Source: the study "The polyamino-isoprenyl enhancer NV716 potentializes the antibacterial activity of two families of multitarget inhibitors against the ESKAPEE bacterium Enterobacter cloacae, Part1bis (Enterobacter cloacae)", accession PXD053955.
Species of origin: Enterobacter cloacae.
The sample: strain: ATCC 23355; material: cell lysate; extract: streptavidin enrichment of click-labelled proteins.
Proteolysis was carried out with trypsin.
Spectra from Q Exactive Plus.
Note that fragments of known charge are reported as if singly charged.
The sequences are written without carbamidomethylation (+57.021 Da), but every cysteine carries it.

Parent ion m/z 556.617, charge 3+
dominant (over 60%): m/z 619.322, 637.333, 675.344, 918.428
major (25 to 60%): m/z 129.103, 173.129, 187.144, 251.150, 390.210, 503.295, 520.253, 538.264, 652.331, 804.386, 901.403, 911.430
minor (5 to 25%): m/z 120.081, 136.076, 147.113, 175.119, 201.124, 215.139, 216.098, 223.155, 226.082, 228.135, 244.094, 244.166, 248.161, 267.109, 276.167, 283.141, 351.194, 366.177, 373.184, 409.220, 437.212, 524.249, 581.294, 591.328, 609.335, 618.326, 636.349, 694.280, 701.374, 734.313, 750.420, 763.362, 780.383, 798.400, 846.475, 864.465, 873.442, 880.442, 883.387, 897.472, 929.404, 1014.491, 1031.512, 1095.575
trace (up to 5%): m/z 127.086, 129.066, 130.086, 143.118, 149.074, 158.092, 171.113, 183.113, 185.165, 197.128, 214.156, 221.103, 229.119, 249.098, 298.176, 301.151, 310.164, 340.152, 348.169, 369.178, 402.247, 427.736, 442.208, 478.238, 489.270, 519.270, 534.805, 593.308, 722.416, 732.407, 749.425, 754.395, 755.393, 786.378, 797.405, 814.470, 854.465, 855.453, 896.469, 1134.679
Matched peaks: y1 +R = 175.119, y2 +T = 276.167, y3 +N = 390.210, y4 +I = 503.295, y5 +D = 618.326, y6 +G = 675.344, y7 +E = 804.386, y8 +N = 918.428, y9 +I = 1031.512, b2 +HL = 251.150, b3 +N(+0.98) = 366.177, b4 +A = 437.212, b5 +T = 538.264, b6 +V = 637.333, b7 +I = 750.420, b8 +N = 864.465, y1-NH3 = 158.092, y3-NH3 = 373.184, y5-NH3^2 = 301.151, y7-H2O = 786.378, y8-NH3 = 901.403, y9-NH3 = 1014.491, b3-H2O = 348.169, b5-H2O = 520.253, b6-H2O = 619.322, b6-H2O^2 = 310.164, b7-H2O = 732.407, a2 = 223.155, a4 = 409.220, a6 = 609.335, int. TV-CO = 173.129, int. TV-H2O = 183.113, int. TV = 201.124, int. NT = 216.098, int. NE-H2O = 226.082, int. IN = 228.135, int. LN(+0.98) = 229.119, int. NE = 244.094
Hits:
1. HLN(+0.98)ATVINEGDINTR | near certain
Mods: deamidation on N3; Calculated monoisotopic mass: 1666.8275 Da; Intensity explained: 63%; Bonds covered: 13 of 14; Precursor neutral mass: 1666.829 Da; Residues whose order the peaks leave open: H1-L2